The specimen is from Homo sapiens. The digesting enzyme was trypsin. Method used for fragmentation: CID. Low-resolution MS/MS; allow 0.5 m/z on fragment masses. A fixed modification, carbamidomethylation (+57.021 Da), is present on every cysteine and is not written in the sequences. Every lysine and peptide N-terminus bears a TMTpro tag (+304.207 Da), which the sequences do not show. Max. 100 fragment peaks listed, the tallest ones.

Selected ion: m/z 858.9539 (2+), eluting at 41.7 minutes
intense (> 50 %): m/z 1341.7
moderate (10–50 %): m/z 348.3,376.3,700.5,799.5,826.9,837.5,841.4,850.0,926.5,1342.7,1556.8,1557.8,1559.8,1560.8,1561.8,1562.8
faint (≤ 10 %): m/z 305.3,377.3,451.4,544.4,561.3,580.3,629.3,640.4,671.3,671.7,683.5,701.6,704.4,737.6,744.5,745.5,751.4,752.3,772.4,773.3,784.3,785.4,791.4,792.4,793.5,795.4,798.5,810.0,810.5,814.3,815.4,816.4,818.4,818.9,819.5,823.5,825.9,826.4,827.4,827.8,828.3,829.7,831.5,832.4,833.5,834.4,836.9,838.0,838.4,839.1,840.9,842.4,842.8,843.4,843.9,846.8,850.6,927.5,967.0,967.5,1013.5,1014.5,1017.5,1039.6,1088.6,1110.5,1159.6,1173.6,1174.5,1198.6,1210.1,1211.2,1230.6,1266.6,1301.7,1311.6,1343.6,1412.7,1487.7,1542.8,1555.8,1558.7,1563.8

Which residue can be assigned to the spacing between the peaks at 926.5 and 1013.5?
Measured gap 87.0 versus residue mass 87.0: a match to serine (S).

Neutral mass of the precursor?
It comes to 1715.893 Da, via (m/z − 1.00728) × 2.

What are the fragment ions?
629.3 [y6], 700.5 [y7], 926.5 [y9], 1013.5 [y10], 1173.6 [y11], 1341.7 [y13], 376.3 [b1], 544.4 [b3], 704.4 [b4], 791.4 [b5], 1017.5 [b7], 1088.6 [b8], 1159.6 [b9], 1230.6 [b10], 1301.7 [b11], 1542.8 [b13], 683.5 [y7-NH3], 1412.7 [b12-NH3], 348.3 [a1], 850.0 [p-H2O++], 377.3 [b1 iso1], 701.6 [y7 iso1], 792.4 [b5 iso1], 927.5 [y9 iso1], 1014.5 [y10 iso1], 1174.5 [y11 iso1], 1342.7 [y13 iso1]

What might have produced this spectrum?
APACSPEAAAAQLR
Confidence: 0.99

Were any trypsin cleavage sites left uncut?
Missed cleavages: none.